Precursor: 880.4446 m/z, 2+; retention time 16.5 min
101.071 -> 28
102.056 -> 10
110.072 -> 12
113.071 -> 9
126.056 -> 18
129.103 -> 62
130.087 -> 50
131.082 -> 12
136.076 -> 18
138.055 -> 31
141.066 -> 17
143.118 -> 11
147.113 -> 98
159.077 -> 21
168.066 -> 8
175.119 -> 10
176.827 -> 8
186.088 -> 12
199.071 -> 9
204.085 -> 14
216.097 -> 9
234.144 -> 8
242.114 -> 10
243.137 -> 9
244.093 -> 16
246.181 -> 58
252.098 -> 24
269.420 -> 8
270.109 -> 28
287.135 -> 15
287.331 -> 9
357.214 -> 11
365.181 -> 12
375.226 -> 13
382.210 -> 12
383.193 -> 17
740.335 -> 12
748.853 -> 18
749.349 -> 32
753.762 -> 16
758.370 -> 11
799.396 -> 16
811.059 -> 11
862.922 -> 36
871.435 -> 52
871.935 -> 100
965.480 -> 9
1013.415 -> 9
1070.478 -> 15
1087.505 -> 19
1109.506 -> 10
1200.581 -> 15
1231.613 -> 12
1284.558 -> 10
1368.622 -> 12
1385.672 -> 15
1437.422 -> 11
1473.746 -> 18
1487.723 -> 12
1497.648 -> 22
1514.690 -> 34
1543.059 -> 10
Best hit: [Carbamidomethyl]-QTLESERGELANEVK (confidence 85%); something else (confidence 15%)
PTMs: carbamidomethylation on the N-terminus
Chemical formula: C72H122N22O29
Precursor error: -0.1 ppm
Intensity explained: 62%
Backbone bonds with an ion: 8 of 14
Species: Pteropus alecto
Explained peaks:
101.071 -> 28 Imm-Q
102.056 -> 10 Imm-E
110.072 -> 12 ?
113.071 -> 9 ?
126.056 -> 18 ?
129.103 -> 62 y1-H2O+
130.087 -> 50 y1-NH3+
131.082 -> 12 ?
136.076 -> 18 ?
138.055 -> 31 ?
141.066 -> 17 ?
143.118 -> 11 ?
147.113 -> 98 y1+
159.077 -> 21 ?
168.066 -> 8 ?
175.119 -> 10 ?
176.827 -> 8 ?
186.088 -> 12 b1+
199.071 -> 9 ?
204.085 -> 14 ?
216.097 -> 9 int NE-CO
234.144 -> 8 ?
242.114 -> 10 ?
243.137 -> 9 ?
244.093 -> 16 int NE
246.181 -> 58 y2+
252.098 -> 24 ?
269.420 -> 8 ?
270.109 -> 28 b2-NH3+
287.135 -> 15 b2+
287.331 -> 9 ?
357.214 -> 11 y3-H2O+
365.181 -> 12 ?
375.226 -> 13 y3+
382.210 -> 12 b3-H2O+
383.193 -> 17 b3-NH3+
740.335 -> 12 ?
748.853 -> 18 b13-H2O++
749.349 -> 32 b13-NH3++
753.762 -> 16 ?
758.370 -> 11 ?
799.396 -> 16 ?
811.059 -> 11 ?
862.922 -> 36 ?
871.435 -> 52 p-H2O++
871.935 -> 100 p-NH3++
965.480 -> 9 ?
1013.415 -> 9 ?
1070.478 -> 15 b9-NH3+
1087.505 -> 19 b9+
1109.506 -> 10 ?
1200.581 -> 15 b10+
1231.613 -> 12 y11+
1284.558 -> 10 ?
1368.622 -> 12 b12-NH3+
1385.672 -> 15 b12+
1437.422 -> 11 ?
1473.746 -> 18 y13+
1487.723 -> 12 ?
1497.648 -> 22 ?
1514.690 -> 34 b13+
1543.059 -> 10 ?

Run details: Protein digestion was performed with trypsin. Instrument used: Q Exactive HF. Fragmentation used: HCD.